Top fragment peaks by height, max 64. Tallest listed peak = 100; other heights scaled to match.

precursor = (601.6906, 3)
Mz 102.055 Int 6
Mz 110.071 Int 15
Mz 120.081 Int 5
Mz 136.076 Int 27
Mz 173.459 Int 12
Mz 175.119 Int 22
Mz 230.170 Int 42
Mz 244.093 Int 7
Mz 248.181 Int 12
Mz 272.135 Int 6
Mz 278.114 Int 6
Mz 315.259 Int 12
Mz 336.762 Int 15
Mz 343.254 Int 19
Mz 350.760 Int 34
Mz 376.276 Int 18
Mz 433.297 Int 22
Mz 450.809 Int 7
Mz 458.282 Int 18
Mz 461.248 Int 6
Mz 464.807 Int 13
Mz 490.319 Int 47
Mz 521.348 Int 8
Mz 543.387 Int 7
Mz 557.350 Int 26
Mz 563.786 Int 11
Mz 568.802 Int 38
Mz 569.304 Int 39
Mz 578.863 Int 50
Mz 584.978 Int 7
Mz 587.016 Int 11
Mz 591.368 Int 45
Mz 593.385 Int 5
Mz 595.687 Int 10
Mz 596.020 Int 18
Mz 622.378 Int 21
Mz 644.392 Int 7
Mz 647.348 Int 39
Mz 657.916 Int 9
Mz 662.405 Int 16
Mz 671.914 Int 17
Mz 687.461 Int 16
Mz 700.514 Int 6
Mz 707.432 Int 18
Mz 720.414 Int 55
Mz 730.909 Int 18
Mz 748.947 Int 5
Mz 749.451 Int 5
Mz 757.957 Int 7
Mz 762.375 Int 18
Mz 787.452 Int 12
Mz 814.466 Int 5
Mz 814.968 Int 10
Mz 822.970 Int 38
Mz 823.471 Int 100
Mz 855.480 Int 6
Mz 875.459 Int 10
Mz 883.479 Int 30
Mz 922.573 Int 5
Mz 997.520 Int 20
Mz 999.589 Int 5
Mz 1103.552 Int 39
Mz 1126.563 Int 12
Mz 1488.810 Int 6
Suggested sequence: [TMT6plex]-LK[TMT6plex]PMLDSVATNR [almost certain]
Formula: C73[13C]8H141N19[15N]2O22S | Backbone bonds with an ion: 10 of 11 | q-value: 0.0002 | Protein: Dual 3',5'-cyclic-AMP and -GMP phosphodiesterase 11A (PDE11A, Q9HCR9) | Location: 891-902 | Organism: Homo sapiens | Order not fixed by the main ion series: P3-M4
Matched peaks: y1 = 175.119, y4 = 461.248, y6 = 647.348, y7 = 762.375, y8 = 875.459, y10 = 1103.552, y11++ = 730.909, b1 = 343.254, b2 = 700.514, b2++ = 350.760, b4++ = 464.807, b5++ = 521.348, b6++ = 578.863, b7++ = 622.378, b8++ = 671.914, b9++ = 707.432, b10++ = 757.957, y2-NH3 = 272.135, b10-H2O++ = 748.947, a1 = 315.259, p-H2O+++ = 595.687, p-NH3+++ = 596.020, intact tag = 230.170, b10-H2O++ iso1 = 749.451

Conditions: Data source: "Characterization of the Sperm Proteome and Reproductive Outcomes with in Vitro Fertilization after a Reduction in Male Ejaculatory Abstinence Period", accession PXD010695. In terms of species, the sample is from Homo sapiens. Sample conditions: material: sperm from semen; clinical group: normal. Enzymatic digestion was performed using trypsin. Setup: Orbitrap Fusion, HCD.